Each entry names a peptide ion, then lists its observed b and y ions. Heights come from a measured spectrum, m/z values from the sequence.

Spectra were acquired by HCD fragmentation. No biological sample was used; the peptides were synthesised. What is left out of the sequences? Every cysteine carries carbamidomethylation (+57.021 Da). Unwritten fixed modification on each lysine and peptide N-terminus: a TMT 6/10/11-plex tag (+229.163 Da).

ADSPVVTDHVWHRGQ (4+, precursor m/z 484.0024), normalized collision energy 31
301.207	2	b(1)
360.199	6	y(3)
379.185	1	y(9) 3+
391.706	1	y(6) 2+
412.207	2	y(10) 3+
416.234	17	b(2)
460.236	20	y(7) 2+
477.581	4	y(12) 3+
497.258	12	y(4)
503.266	100	b(3)
517.749	9	y(8) 2+
568.273	35	y(9) 2+
617.807	77	y(10) 2+
667.342	19	y(11) 2+
683.337	32	y(5)
699.387	21	b(5)
715.868	2	y(12) 2+
782.406	10	y(6)
919.465	2	y(7)
1034.491	1	y(8)

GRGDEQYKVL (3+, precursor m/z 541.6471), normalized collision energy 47
132.102	5	y(1)
222.150	11	b(2) 2+
231.170	15	y(2)
250.661	3	b(3) 2+
287.192	6	b(1)
308.174	100	b(4) 2+
372.696	26	b(5) 2+
436.725	29	b(6) 2+
443.293	5	b(2)
500.314	7	b(3)
518.256	12	b(7) 2+
588.428	20	y(3)
615.341	23	b(4)
744.384	18	b(5)
751.492	10	y(4)
872.442	10	b(6)
879.550	2	y(5)
1035.506	16	b(7)

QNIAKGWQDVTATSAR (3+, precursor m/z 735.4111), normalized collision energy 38
175.119	67	y(1)
246.156	9	y(2)
333.188	9	y(3)
358.229	48	b(1)
434.236	13	y(4)
472.272	52	b(2)
505.273	16	y(5)
507.329	37	b(5) 2+
535.840	28	b(6) 2+
585.356	36	b(3)
606.321	24	y(6)
628.879	21	b(7) 2+
656.393	25	b(4)
692.909	21	b(8) 2+
705.389	80	y(7)
750.422	100	b(9) 2+
774.920	13	y(12) 2+
799.956	18	b(10) 2+
810.439	18	y(13) 2+
820.416	21	y(8)
850.480	17	b(11) 2+
866.981	6	y(14) 2+
885.999	9	b(12) 2+
924.002	17	y(15) 2+
948.474	12	y(9)
980.039	6	b(14) 2+
1015.557	14	b(15) 2+
1134.554	8	y(10)
1191.575	23	y(11)

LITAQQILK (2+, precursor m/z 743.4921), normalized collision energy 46
343.254	100	b(1)
376.276	39	y(1)
456.338	45	b(2)
489.360	27	y(2)
557.386	37	b(3)
602.444	11	y(3)
628.423	22	b(4)
730.502	5	y(4)
756.482	23	b(5)
858.561	3	y(5)
884.540	14	b(6)
929.598	2	y(6)
997.624	2	b(7)
1030.646	2	y(7)

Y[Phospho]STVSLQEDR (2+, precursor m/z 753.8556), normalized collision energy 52
175.119	100	y(1)
290.146	28	y(2)
419.188	5	y(3)
473.200	33	b(1)
547.247	3	y(4)
560.232	18	b(2)
660.331	2	y(5)
661.280	25	b(3)
747.363	3	y(6)
760.348	6	b(4)
847.380	4	b(5)

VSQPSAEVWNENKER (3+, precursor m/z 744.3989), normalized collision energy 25
175.119	100	y(1)
329.239	100	b(1)
388.235	100	y(4) 2+
544.329	100	b(3)
652.351	100	y(8) 2+
844.434	100	y(12) 2+
928.494	50	b(7)
951.979	100	y(14) 2+
1029.039	50	b(14) 2+

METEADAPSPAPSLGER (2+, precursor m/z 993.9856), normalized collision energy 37
175.119	30	y(1)
304.162	2	y(2)
361.211	29	b(1)
457.241	5	y(9) 2+
474.267	6	y(4)
490.253	40	b(2)
561.299	3	y(5)
591.301	17	b(3)
658.352	20	y(6)
720.344	32	b(4)
729.389	3	y(7)
791.381	15	b(5)
826.442	17	y(8)
906.408	100	b(6)
913.474	7	y(9)
977.445	37	b(7)
1010.527	35	y(10)
1074.497	3	b(8)
1081.564	100	y(11)
1161.530	12	b(9)
1196.591	8	y(12)
1267.628	10	y(13)
1329.619	6	b(11)
1396.670	4	y(14)
1497.718	7	y(15)
1626.788	5	b(14)

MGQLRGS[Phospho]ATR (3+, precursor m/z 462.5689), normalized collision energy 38
175.119	100	y(1)
276.167	10	y(2)
347.204	21	y(3)
361.211	21	b(1)
408.242	24	b(5) 2+
418.232	35	b(2)
436.752	9	b(6) 2+
546.291	60	b(3)
659.375	16	b(4)

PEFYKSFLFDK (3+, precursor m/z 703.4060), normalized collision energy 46
327.223	2	b(1)
376.276	100	y(1)
456.266	62	b(2)
491.303	19	y(2)
562.331	8	b(5) 2+
603.334	37	b(3)
605.847	12	b(6) 2+
638.371	27	y(3)
679.381	6	b(7) 2+
735.924	4	b(8) 2+
751.455	17	y(4)
766.397	28	b(4)
826.976	2	y(9) 2+
866.971	3	b(10) 2+
898.524	12	y(5)
985.556	20	y(6)
1123.655	3	b(5)
1210.687	3	b(6)

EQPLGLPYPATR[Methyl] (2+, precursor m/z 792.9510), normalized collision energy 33
189.135	34	y(1)
290.182	3	y(2)
359.213	70	b(1)
458.272	14	y(4)
487.271	100	b(2)
584.324	6	b(3)
621.336	3	y(5)
697.408	19	b(4)
718.388	54	y(6)
754.430	33	b(5)
831.472	7	y(7)
867.514	64	b(6)
888.494	21	y(8)
964.567	3	b(7)
1001.578	5	y(9)
1098.631	76	y(10)
1127.630	29	b(8)
1226.689	19	y(11)
1295.720	4	b(10)
1396.767	7	b(11)